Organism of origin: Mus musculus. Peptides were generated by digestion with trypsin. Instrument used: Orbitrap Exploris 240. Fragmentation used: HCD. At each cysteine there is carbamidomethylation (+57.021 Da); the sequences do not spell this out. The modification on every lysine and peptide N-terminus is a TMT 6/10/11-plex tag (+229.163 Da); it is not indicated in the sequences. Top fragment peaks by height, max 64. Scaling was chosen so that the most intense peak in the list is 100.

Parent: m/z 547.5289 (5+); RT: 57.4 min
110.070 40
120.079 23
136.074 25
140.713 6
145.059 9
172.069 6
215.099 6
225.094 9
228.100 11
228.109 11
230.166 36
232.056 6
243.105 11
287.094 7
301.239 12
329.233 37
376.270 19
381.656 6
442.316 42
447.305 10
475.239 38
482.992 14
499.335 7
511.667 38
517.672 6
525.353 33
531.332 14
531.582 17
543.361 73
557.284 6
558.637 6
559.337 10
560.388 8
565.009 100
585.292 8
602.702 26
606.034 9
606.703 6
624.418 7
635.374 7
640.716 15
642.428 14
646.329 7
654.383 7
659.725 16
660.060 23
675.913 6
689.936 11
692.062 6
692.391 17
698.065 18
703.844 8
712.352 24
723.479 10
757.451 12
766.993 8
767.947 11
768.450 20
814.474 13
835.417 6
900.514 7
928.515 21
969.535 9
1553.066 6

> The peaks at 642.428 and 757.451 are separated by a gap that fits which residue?
For a gap of 115.023, the match is aspartate (D), with residue mass 115.027.

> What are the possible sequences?
VITVDGNICSGKNKLAK, 0.99

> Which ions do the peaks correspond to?
145.059 → int SG
172.069 → int GN
215.099 → int VD
230.166 → intact tag
287.094 → int DGN
301.239 → a1+
329.233 → b1+
376.270 → y1+
442.316 → b2+
447.305 → y2+
511.667 → y8+++
525.353 → b3-H2O+
543.361 → b3+
560.388 → y3+
565.009 → y9+++
602.702 → y10+++
624.418 → b4-H2O+
640.716 → y11+++
642.428 → b4+
659.725 → y12+++
660.060 → y12+++ 13C
698.065 → y13+++
723.479 → y7++
757.451 → b5+
766.993 → y8++
814.474 → b6+
900.514 → a7+
928.515 → b7+